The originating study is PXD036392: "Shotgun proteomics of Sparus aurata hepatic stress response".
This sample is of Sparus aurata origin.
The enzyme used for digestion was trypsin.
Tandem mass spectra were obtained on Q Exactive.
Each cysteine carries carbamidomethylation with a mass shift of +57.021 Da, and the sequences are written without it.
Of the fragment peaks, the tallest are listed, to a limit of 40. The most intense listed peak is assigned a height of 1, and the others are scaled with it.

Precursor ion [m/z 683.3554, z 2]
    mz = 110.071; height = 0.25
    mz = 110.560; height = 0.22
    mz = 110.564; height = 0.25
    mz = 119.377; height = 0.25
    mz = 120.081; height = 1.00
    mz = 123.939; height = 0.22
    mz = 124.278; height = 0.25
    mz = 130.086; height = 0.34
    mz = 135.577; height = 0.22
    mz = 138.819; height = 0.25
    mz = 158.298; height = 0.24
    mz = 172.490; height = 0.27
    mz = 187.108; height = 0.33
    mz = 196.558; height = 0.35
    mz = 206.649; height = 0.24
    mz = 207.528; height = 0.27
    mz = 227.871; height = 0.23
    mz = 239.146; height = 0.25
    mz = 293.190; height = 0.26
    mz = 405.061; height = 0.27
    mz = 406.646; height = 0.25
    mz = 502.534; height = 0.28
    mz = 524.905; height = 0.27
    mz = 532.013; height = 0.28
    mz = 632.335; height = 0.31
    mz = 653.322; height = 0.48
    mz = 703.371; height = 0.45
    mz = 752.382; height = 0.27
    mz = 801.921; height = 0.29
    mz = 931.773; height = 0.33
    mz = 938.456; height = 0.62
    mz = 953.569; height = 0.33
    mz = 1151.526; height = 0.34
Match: LSVQGEVSTFNGK (0.90)
Mods: none
Chemical formula: C59H96N16O21
Calculated monoisotopic mass: 1364.6936 Da
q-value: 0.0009
Protein's organism: Sparus aurata
Observed mass: 1364.696 Da
Residues whose order the peaks leave open: L1-Q4, G5-E6, S8-K13
Identified fragments:
ion	m/z
F immonium	120.08
y1-NH3	130.09
y2-NH3	187.11
y6	653.32
y7	752.38
y9	938.46